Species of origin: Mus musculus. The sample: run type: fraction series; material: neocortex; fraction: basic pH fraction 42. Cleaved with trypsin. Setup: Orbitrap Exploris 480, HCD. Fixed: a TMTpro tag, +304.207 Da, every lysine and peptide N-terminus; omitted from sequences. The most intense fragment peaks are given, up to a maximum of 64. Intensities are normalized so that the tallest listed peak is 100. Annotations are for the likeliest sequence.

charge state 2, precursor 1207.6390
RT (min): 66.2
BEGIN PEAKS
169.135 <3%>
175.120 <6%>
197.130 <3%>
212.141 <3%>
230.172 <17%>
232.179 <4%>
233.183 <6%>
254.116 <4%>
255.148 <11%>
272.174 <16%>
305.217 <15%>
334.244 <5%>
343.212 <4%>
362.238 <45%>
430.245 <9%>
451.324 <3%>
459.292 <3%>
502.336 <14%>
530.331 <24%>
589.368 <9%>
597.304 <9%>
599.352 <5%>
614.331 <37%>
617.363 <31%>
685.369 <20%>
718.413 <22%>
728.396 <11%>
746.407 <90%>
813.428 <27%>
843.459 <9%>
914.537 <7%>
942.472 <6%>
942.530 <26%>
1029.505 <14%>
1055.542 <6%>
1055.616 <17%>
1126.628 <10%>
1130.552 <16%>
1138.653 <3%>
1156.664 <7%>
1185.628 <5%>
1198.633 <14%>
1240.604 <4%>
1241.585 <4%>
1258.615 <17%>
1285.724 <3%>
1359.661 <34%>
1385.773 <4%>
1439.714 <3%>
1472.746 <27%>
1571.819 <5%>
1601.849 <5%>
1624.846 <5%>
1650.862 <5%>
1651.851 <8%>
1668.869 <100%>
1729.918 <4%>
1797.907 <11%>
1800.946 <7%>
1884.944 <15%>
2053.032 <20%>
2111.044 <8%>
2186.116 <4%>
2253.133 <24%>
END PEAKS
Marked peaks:
- y1 +R, 175.120
- y2 +P, 272.174
- y3 +A, 343.212
- y4 +S, 430.245
- y6 +PS, 614.331
- y7 +A, 685.369
- y8 +Q, 813.428
- y9 +E, 942.472
- y10 +S, 1029.505
- y11 +T, 1130.552
- y12 +Q, 1258.615
- y13 +T, 1359.661
- y14 +L, 1472.746
- y15 +V, 1571.819
- y16 +P, 1668.869
- y17 +E, 1797.907
- y18 +S, 1884.944
- y20 +PA, 2053.032
- b1 +G, 362.238
- b2 +P, 459.292
- b3 +A, 530.331
- b4 +S, 617.363
- b5 +E, 746.407
- b6 +P, 843.459
- b7 +V, 942.530
- b8 +L, 1055.616
- b9 +T, 1156.664
- b11 +QT, 1385.773
- b13 +SE, 1601.849
- b14 +Q, 1729.918
- b15 +A, 1800.946
- y2-NH3, 255.148
- y6-NH3, 597.304
- y12-H2O, 1240.604
- y12-NH3, 1241.585
- y16-H2O, 1650.862
- y16-NH3, 1651.851
- b4-H2O, 599.352
- b5-H2O, 728.396
- b9-H2O, 1138.653
- a1, 334.244
- a3, 502.336
- a4, 589.368
- a5, 718.413
- a7, 914.537
- parent-H2O 2+, 1198.633
- internal-PV-CO, 169.135
- internal-PV, 197.130
- cleaved tag, 305.217
Suggested sequence: GPASEPVLTQTSEQAPSSAPR
Est. probability: 99%
Not ruled out: none
Formula: C96[13C]7H169N27[15N]2O37 | Error: +9.3 ppm | Precursor neutral mass: 2413.263 Da | Order taken from the database: P16-S17